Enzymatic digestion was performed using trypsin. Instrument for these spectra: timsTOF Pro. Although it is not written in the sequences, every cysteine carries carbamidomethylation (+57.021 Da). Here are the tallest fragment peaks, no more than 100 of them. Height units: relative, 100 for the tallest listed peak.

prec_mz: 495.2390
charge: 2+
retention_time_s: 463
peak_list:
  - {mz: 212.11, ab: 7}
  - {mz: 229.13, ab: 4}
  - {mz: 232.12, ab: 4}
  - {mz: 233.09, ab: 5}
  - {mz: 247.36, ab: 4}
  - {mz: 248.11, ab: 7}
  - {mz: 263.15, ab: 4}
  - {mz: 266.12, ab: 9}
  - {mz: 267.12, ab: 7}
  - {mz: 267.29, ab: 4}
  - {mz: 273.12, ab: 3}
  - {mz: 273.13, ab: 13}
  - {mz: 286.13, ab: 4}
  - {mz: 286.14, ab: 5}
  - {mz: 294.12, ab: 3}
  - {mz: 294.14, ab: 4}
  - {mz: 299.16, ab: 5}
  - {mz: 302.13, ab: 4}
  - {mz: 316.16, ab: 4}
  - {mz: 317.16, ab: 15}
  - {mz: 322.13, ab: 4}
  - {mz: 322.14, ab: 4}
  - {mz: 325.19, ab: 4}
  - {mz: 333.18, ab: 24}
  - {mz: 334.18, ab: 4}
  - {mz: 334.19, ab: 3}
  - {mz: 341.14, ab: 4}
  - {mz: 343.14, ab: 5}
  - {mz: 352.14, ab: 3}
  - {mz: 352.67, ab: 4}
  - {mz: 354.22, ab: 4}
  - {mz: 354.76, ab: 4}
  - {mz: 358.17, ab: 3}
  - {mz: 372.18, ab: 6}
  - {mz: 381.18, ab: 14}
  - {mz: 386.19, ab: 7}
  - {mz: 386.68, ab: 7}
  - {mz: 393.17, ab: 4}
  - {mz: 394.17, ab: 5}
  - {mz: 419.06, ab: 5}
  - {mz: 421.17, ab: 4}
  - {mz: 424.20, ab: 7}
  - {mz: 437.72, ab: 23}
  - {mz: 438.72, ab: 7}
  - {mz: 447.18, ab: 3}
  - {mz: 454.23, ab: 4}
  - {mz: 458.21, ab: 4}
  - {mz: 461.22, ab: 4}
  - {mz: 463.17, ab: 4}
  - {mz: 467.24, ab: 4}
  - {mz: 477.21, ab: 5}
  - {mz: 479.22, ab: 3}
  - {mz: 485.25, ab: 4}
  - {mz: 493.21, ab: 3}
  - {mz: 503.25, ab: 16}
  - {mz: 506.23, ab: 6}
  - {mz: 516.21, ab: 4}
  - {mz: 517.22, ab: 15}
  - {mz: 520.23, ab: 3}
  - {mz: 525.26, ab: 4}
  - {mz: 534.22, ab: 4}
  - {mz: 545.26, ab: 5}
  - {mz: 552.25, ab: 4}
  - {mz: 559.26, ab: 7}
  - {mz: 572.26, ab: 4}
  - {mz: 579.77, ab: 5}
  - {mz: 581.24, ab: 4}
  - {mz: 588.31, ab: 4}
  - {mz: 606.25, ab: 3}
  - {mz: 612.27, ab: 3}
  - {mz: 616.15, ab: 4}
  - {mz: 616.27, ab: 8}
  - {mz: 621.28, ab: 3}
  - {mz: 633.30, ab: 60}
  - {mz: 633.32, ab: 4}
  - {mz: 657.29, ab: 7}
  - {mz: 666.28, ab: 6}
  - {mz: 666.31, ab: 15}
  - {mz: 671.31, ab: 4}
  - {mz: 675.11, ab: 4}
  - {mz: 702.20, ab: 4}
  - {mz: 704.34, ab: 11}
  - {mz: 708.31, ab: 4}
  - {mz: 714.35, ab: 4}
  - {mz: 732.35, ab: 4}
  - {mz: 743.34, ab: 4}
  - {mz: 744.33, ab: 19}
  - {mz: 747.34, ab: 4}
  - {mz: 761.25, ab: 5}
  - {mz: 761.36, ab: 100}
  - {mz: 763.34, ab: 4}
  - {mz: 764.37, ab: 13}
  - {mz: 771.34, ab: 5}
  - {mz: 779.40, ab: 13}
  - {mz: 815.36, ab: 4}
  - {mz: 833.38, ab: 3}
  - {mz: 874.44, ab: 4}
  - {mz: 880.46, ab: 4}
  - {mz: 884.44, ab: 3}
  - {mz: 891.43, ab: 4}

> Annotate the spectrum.
y7	761.36
y3	333.18
y8(2+)	437.72
b7	744.33
y5(2+)	317.16
y7(2+)	381.18
y6	704.34
internal GAH	266.12
y5-NH3	616.27
b6	657.29
y7-H2O(2+)	372.18
b3	286.14
y5	633.32
y6(2+)	352.67
y3-NH3	316.16
y7-H2O	743.34
y2-NH3	229.13
y8	874.44
b8	815.36
y4-NH3	479.22

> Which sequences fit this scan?
- DLGAHYSAR (very strong)

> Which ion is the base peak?
The ion y7 accounts for m/z 761.36: the last 7 residues (GAHYSAR), charge 1+.

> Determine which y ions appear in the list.
y3, y5, y6, y7 and y8.

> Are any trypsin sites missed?
It has none.